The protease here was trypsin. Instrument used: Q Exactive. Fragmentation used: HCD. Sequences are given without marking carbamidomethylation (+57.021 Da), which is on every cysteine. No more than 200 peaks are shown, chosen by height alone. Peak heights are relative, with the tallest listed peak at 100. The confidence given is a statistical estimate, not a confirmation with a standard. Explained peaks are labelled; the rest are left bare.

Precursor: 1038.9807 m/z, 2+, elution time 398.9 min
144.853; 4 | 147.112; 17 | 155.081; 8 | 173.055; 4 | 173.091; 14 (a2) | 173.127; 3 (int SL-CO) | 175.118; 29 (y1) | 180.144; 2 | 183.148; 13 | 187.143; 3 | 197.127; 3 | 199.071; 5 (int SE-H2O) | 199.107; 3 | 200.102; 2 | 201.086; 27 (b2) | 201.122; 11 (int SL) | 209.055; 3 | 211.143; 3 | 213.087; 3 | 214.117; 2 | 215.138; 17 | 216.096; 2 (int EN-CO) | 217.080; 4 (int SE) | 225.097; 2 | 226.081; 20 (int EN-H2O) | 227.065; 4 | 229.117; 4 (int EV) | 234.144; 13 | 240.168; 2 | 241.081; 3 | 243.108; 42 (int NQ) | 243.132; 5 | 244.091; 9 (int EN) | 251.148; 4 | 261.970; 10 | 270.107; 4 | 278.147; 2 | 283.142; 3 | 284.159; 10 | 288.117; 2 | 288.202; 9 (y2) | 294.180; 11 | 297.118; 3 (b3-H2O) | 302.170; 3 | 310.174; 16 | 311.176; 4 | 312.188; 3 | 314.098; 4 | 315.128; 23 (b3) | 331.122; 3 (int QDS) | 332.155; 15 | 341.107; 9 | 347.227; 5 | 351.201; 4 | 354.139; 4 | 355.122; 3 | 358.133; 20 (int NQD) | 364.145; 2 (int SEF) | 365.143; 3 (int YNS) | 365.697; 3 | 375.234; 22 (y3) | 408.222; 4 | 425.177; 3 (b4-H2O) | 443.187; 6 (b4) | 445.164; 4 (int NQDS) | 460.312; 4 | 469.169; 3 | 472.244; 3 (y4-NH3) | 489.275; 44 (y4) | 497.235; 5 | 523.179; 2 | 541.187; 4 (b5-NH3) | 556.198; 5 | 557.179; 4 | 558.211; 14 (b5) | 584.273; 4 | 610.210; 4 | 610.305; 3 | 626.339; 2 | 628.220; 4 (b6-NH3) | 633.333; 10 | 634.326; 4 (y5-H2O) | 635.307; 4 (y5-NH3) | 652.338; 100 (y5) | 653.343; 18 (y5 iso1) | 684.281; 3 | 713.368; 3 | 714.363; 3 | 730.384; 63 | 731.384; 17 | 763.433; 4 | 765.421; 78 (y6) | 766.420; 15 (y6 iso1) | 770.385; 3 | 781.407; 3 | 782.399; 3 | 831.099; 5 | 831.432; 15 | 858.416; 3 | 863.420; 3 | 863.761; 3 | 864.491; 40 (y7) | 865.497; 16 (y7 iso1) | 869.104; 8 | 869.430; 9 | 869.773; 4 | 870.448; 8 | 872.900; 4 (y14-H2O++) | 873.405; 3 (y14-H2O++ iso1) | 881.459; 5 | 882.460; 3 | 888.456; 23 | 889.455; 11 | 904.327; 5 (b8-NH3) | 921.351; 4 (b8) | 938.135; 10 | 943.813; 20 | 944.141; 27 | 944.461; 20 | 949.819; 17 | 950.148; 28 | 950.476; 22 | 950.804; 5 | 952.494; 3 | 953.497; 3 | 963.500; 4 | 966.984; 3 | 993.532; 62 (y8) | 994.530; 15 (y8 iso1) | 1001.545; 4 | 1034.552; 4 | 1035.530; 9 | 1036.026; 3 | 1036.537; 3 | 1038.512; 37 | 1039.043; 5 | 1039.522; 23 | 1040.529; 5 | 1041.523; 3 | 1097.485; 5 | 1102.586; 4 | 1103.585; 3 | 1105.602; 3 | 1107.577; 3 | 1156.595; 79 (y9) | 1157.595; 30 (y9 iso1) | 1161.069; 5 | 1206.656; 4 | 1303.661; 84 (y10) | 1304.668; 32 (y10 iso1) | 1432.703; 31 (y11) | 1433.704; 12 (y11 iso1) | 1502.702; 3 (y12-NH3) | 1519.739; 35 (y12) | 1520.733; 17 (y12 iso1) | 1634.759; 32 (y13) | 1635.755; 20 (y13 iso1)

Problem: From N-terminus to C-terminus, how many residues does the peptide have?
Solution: Its length is 17 residues.

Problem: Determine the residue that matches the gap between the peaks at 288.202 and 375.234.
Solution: Peak-to-peak difference 87.032; matches serine (S), residue mass 87.032.

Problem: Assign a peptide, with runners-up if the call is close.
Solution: AENQDSEFYEVIYNSLR
Est. probability: 99%
Alternative assignments: none in contention

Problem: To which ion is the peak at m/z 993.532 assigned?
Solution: Ion: y8. m/z: 993.532. Corresponds to the last 8 residues (EVIYNSLR), charge 1+.

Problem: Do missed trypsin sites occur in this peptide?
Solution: No missed sites.

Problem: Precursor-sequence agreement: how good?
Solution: The calculated m/z is 1038.9791, so the error is +1.6 ppm.

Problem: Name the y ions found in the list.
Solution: y1, y2, y3, y4, y5, y6, y7, y8, y9, y10, y11, y12 and y13.